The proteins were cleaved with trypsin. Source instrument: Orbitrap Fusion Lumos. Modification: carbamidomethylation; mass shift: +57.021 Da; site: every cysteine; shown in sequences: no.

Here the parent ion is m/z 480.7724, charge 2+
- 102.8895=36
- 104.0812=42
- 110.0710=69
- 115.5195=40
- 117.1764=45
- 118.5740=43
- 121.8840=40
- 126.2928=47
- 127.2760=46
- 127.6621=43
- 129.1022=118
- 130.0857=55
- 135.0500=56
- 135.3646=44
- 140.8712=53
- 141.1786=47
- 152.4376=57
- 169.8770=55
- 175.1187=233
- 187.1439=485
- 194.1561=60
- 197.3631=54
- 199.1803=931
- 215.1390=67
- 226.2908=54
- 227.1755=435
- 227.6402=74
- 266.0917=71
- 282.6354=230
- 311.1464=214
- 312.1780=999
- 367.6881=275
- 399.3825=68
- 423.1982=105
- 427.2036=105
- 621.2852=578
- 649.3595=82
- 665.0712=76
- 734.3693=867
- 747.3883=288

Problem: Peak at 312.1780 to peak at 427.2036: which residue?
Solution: Observed 115.0256, residue mass 115.0269, matched to aspartate (D).

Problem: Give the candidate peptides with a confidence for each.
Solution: IIIGHDHR (firm, 99%)

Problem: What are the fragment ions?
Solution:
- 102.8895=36 unknown
- 104.0812=42 unknown
- 110.0710=69 imm(H)
- 115.5195=40 unknown
- 117.1764=45 unknown
- 118.5740=43 unknown
- 121.8840=40 unknown
- 126.2928=47 unknown
- 127.2760=46 unknown
- 127.6621=43 unknown
- 129.1022=118 unknown
- 130.0857=55 unknown
- 135.0500=56 unknown
- 135.3646=44 unknown
- 140.8712=53 unknown
- 141.1786=47 unknown
- 152.4376=57 unknown
- 169.8770=55 unknown
- 175.1187=233 y1
- 187.1439=485 unknown
- 194.1561=60 unknown
- 197.3631=54 unknown
- 199.1803=931 a2
- 215.1390=67 unknown
- 226.2908=54 unknown
- 227.1755=435 b2
- 227.6402=74 unknown
- 266.0917=71 unknown
- 282.6354=230 y4^2
- 311.1464=214 y5^2
- 312.1780=999 y2
- 367.6881=275 y6^2
- 399.3825=68 unknown
- 423.1982=105 IGHD internal
- 427.2036=105 y3
- 621.2852=578 y5
- 649.3595=82 unknown
- 665.0712=76 unknown
- 734.3693=867 y6
- 747.3883=288 unknown

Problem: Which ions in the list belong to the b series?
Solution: b2.

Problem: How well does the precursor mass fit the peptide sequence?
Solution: Expected m/z 480.7723; deviation +0.2 ppm.

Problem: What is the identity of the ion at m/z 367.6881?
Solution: m/z 367.6881 = y6^2; the last 6 residues (IGHDHR), charge 2+.

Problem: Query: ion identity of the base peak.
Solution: The annotation at m/z 312.1780 is y2, which stands for the last 2 residues (HR), charge 1+.